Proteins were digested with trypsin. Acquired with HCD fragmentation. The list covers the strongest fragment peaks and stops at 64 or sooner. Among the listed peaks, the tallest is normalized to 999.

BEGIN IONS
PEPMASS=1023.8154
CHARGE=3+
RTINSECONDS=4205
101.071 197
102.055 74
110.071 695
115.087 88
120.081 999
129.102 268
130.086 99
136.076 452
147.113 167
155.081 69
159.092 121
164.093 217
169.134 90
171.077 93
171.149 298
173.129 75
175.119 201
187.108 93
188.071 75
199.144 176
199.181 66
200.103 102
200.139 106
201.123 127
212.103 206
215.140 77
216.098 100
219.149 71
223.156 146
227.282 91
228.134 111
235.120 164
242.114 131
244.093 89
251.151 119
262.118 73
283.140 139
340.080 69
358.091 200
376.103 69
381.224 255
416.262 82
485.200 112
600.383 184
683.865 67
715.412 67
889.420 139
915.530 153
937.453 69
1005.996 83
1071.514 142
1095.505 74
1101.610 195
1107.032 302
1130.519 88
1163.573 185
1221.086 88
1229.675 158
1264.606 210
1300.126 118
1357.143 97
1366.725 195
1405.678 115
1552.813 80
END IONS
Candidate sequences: {"ASTPNASDIAMENNTWHQWSLDAILQR": "probable, 90%"}
Modified residues: none
Chemical formula: C132H201N39O44S
Mass error: -5.4 ppm
Measured neutral mass: 3068.424 Da
Annotation: 175.119: y1, 416.262: y3, 600.383: y5, 715.412: y6, 915.530: y8, 1101.610: y9, 1229.675: y10, 1366.725: y11, 683.865: y11(2+), 1552.813: y12, 1005.996: y16(2+), 1071.514: y17(2+), 1107.032: y18(2+), 1163.573: y19(2+), 1221.086: y20(2+), 1264.606: y21(2+), 1300.126: y22(2+), 1357.143: y23(2+), 1405.678: y24(2+), 937.453: y24(3+), 242.114: b3-H2O, 283.140: int. PNA, 485.200: int. PNASD, 101.071: Q immonium, 102.055: E immonium, 110.071: H immonium, 159.092: W immonium